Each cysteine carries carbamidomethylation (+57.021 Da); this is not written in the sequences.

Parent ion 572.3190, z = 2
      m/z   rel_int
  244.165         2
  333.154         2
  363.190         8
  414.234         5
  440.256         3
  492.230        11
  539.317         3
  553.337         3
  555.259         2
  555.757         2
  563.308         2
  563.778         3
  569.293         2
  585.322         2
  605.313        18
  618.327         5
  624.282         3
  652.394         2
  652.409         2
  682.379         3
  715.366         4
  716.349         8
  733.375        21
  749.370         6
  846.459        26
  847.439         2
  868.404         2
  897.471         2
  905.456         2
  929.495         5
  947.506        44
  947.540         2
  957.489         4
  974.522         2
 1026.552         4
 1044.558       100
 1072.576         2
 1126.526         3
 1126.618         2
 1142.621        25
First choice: VPTLQIESEK
Confidence: 99%
PTMs: none
Cleavages seen: 7 of 9
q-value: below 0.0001
Order taken from the database: S8-K10
Peak identities: 363.190 y3, 492.230 y4, 539.317 b5, 553.337 PTLQI internal, 563.308 parent-H2O²⁺, 605.313 y5, 652.409 b6, 682.379 PTLQIE internal, 715.366 y6-H2O, 716.349 y6-NH3, 733.375 y6, 846.459 y7, 929.495 y8-H2O, 947.506 y8, 1026.552 y9-H2O, 1044.558 y9

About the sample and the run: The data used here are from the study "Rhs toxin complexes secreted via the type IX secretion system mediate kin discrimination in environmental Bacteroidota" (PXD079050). organism=Chryseobacterium nematophagum. Recorded for this sample: material: culture supernatant (secreted proteins); time: overnight culture; extract: TCA precipitation. The proteins underwent trypsin digestion. MS used: timsTOF HT.